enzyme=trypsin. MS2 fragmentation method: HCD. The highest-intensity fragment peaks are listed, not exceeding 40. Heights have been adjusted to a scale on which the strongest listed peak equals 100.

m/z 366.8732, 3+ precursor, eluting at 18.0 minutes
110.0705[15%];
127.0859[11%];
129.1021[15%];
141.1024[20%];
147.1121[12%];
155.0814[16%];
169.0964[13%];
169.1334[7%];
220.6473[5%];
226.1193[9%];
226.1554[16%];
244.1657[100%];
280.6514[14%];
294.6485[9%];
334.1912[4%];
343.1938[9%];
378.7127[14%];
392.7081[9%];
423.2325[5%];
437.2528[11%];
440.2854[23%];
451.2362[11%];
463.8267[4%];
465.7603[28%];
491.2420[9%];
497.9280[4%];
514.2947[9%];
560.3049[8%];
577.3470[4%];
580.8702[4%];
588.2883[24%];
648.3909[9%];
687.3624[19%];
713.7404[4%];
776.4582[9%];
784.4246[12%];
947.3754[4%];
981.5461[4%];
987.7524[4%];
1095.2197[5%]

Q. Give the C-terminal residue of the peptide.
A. K, that is, lysine.

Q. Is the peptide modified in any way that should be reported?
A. The answer is no.

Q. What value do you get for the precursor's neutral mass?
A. The m/z less the proton mass (1.00728), all multiplied by 3, is 1097.598 Da.

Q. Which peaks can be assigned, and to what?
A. 147.1121 (y1 +K), 244.1657 (y2 +P), 440.2854 (y4 +PV), 220.6473 (y4²⁺), 577.3470 (y5 +H), 648.3909 (y6 +A), 437.2528 (y8²⁺ +PQ), 465.7603 (y9²⁺ +G), 514.2947 (y10²⁺ +P), 343.1938 (y10³⁺), 169.0964 (b2 +AP), 226.1193 (b3 +G), 451.2362 (b5 +PQ), 129.1021 (y1-H2O), 226.1554 (y2-H2O), 141.1024 (a2), 423.2325 (a5), 127.0859 (internal PG-CO), 155.0814 (internal PG), 588.2883 (internal PGPQAH), 110.0705 (Imm-H)

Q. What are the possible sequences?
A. APGPQAHPVPK, probability 99%